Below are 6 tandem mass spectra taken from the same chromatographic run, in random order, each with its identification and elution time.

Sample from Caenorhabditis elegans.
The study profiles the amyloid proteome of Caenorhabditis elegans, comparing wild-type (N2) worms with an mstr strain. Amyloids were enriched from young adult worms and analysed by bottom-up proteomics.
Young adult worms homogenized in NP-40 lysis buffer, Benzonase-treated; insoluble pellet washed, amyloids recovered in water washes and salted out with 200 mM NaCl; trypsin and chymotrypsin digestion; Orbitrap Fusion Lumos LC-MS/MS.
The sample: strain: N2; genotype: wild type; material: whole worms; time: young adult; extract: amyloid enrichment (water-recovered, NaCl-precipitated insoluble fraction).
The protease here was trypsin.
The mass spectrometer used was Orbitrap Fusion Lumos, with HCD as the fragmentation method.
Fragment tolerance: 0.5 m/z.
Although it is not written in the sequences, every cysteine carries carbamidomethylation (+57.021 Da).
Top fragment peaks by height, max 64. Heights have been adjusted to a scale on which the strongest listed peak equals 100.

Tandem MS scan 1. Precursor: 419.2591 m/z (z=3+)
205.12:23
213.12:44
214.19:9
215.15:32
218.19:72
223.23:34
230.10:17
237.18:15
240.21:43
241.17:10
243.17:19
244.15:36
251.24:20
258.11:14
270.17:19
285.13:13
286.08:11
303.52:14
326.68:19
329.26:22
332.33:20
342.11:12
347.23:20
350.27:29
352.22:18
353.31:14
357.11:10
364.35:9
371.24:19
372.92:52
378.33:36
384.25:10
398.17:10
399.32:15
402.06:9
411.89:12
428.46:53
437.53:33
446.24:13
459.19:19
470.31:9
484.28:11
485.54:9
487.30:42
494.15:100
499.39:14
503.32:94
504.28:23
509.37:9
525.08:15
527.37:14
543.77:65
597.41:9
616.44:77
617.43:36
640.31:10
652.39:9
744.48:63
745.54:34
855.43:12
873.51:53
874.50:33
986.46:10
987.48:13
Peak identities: y2 = 218.19, b3 = 270.17, y3-H2O = 329.26, y3 = 347.23, y7^2+ = 372.92, y8^2+ = 437.53, y4 = 446.24, y9^2+ = 494.15, y5 = 503.32, y5 isotope = 504.28, y10^2+ = 543.77, y6 = 616.44, y6 isotope = 617.43, y7 = 744.48, y7 isotope = 745.54, y8 = 873.51, y8 isotope = 874.50
ID: GIVLEKIGVEAK
Assignment confidence: 99%
Eluted at 23.2 min

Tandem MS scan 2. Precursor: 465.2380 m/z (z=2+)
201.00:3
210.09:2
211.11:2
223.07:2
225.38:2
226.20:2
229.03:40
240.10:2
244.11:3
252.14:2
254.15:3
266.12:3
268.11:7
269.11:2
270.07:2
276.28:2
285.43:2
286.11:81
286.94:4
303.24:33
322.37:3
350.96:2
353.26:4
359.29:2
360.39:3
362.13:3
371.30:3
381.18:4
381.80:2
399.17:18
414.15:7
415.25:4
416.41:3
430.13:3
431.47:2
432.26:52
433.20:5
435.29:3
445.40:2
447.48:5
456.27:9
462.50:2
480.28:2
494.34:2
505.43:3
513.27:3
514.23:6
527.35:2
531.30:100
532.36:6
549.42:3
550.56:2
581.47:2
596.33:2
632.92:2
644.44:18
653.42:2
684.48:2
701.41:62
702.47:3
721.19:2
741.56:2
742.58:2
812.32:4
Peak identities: a2 = 201.00, b2-H2O = 211.11, b2 = 229.03, b3-H2O = 268.11, b3 = 286.11, y2 = 303.24, b4-H2O = 381.18, b4 = 399.17, y3 = 432.26, y3 isotope = 433.20, parent-H2O^2+ = 456.27, b5-H2O = 480.28, y4-H2O = 513.27, y4-NH3 = 514.23, y4 = 531.30, y4 isotope = 532.36, y5 = 644.44, y6 = 701.41, y6 isotope = 702.47
ID: [+42.0106]-GEGLVEQR
Assignment confidence: 99%
Eluted at 23.5 min

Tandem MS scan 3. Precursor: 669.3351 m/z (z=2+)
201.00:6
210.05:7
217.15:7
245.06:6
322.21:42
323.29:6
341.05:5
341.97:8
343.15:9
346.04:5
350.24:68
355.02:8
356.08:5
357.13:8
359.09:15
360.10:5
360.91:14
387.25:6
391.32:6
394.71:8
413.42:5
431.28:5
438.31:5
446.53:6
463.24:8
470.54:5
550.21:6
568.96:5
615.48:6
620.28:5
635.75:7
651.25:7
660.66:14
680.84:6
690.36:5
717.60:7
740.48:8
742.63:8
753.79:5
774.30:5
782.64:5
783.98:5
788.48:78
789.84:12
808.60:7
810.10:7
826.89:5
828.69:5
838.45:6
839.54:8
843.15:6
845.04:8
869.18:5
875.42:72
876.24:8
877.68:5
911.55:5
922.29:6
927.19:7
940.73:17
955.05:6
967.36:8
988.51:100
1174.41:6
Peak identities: y2-NH3 = 245.06, a2 = 322.21, b2 = 350.24, y7^2+ = 394.71, y8^2+ = 438.31, b3 = 463.24, b4 = 550.21, y5 = 620.28, parent-H2O^2+ = 660.66, a6 = 690.36, y7 = 788.48, y8 = 875.42, y8 isotope = 876.24, y9 = 988.51
ID: YWLSPATWASR
Assignment confidence: 99%
Eluted at 35.0 min

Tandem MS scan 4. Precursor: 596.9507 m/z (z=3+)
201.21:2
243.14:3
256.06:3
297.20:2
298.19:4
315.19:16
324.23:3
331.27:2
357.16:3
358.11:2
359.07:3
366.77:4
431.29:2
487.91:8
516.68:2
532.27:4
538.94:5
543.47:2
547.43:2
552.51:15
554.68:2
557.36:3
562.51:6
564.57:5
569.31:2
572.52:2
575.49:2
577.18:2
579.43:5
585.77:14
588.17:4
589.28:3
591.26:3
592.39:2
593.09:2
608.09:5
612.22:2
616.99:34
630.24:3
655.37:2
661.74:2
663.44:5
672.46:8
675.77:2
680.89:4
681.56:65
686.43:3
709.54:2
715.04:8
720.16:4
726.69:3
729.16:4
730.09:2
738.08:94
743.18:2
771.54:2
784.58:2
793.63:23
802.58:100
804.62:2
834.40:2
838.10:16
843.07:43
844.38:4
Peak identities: b3 = 315.19, y7^2+ = 431.29, y8^2+ = 487.91, y4 = 532.27, y9^2+ = 552.51, b5 = 557.36, y10^2+ = 616.99, y11^2+ = 681.56, b6 = 686.43, y12^2+ = 738.08, y13-H2O^2+ = 793.63, y13^2+ = 802.58, y14^2+ = 838.10
ID: NAELEEELEAERNSR
Assignment confidence: 99%
Eluted at 20.8 min

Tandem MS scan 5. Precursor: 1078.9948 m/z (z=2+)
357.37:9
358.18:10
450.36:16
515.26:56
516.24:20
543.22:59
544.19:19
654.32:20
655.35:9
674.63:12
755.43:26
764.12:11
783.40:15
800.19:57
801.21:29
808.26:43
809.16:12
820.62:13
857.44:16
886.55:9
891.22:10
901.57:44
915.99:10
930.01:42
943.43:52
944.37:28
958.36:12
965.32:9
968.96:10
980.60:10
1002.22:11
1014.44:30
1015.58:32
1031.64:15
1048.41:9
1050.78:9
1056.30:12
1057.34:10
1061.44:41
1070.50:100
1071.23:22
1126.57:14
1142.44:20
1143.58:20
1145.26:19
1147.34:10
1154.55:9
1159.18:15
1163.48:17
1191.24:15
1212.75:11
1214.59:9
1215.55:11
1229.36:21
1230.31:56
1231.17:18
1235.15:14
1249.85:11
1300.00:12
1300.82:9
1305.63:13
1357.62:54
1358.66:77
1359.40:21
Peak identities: b4 = 357.37, y4 = 450.36, a5 = 515.26, b5 = 543.22, b5 isotope = 544.19, y6 or b6-NH3 = 654.32, y7 = 755.43, b7-NH3 = 783.40, b7 = 800.19, b7 isotope = 801.21, y16^2+ = 808.26, b8 = 857.44, y8 = 886.55, y9 = 943.43, y9 isotope = 944.37, y10 = 1014.44, b10 = 1015.58, y11 = 1142.44, b12 = 1214.59, y14 = 1357.62
ID: [-17.0265]-QTSGWKEGASQAGMTGFGAFR
Assignment confidence: 99%
Eluted at 32.4 min

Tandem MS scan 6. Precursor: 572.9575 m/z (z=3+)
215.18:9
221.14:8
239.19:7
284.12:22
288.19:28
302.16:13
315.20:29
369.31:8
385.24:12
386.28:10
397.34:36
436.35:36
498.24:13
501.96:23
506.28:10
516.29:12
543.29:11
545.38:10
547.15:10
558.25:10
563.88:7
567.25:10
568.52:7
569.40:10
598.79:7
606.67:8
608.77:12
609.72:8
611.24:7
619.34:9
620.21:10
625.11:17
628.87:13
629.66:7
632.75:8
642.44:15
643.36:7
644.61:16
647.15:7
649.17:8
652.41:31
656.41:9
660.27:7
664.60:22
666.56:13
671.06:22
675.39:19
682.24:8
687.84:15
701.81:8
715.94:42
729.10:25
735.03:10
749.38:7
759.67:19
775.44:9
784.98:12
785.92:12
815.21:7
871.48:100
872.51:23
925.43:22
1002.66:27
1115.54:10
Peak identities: b3 = 315.20, b4-NH3 = 397.34, y7^2+ = 436.35, y8^2+ = 501.96, y4 = 545.38, y9^2+ = 558.25, parent-H2O^3+ = 567.25, y10^2+ = 608.77, y5-H2O = 642.44, y5-H2O isotope = 643.36, y11^2+ = 652.41, y5 = 660.27, y12^2+ = 701.81, y13^2+ = 759.67, y7 = 871.48, y7 isotope = 872.51, y8 = 1002.66, y9 = 1115.54
ID: AQDVSTLMPNDLKER
Assignment confidence: 99%
Eluted at 23.8 min